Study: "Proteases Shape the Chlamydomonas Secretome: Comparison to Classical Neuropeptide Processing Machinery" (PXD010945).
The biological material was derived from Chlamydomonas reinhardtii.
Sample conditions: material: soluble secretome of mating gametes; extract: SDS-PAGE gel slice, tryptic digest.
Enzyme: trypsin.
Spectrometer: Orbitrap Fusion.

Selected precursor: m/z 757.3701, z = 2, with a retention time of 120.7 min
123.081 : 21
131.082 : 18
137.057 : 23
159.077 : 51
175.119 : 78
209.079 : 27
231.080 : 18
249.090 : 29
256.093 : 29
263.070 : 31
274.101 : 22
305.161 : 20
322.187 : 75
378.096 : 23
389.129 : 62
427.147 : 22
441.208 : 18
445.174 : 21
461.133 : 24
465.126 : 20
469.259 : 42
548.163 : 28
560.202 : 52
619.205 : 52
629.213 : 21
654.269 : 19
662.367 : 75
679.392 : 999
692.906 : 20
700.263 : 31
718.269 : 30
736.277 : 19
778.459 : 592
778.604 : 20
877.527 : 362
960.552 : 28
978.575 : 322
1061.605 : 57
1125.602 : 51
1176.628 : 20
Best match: ASDDM(ox)TVVPLFFR [almost certain]
Molecular formula: C68H104N16O21S
Calculated monoisotopic mass: 1512.7283 Da
Explained intensity: 89%
Cleavages seen: 10 of 12
Protein match: Uncharacterized protein (CHLRE_02g077850v5, A0A2K3E0A7)
Position in protein: 634-646
Measured neutral mass: 1512.726 Da
Order not fixed by the main ion series: A1-S2, P9-L10
Ions assigned: 175.119 [y(1)] | 322.187 [y(2)] | 469.259 [y(3)] | 679.392 [y(5)] | 778.459 [y(6)] | 877.527 [y(7)] | 978.575 [y(8)] | 1125.602 [y(9)] | 159.077 [b(2)] | 274.101 [b(3)] | 389.129 [b(4)] | 736.277 [b(7)] | 305.161 [y(2)-NH3] | 662.367 [y(5)-NH3] | 1061.605 [y(9)-CH4SO] | 256.093 [b(3)-H2O] | 619.205 [b(6)-H2O] | 718.269 [b(7)-H2O] | 131.082 [a(2)] | 231.080 [internal M(ox)T-H2O] | 249.090 [internal M(ox)T] | 263.070 [internal DM(ox)] | 378.096 [internal DDM(ox)] | 465.126 [internal SDDM(ox)]